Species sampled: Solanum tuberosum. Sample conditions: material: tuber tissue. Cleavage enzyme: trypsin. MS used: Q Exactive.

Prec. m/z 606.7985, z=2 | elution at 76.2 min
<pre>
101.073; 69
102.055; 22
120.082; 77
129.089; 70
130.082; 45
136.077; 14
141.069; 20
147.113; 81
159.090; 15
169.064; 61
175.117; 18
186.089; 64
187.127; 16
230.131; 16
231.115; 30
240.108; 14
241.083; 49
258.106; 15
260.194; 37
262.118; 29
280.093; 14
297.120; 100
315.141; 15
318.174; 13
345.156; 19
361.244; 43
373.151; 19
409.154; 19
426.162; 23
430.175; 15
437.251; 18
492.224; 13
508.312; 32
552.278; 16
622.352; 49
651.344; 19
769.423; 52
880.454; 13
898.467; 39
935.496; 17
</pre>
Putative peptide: EGQEFNFTIK
Estimated confidence: near certain, 99%
PTMs: none; Chemical formula: C55H81N13O18; Mass error: +0.2 ppm; Bond coverage: 7 of 9; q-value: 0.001; Measured neutral mass: 1211.582 Da; Order not fixed by the main ion series: E1-Q3
Explained peaks: 147.11 y1, 260.19 y2, 361.24 y3, 508.31 y4, 622.35 y5, 769.42 y6, 898.47 y7, 880.45 y7-H2O, 297.12 b3-H2O, 426.16 b4-H2O, 102.06 a1, 186.09 internal GQ, 262.12 internal FN, 120.08 imm(F)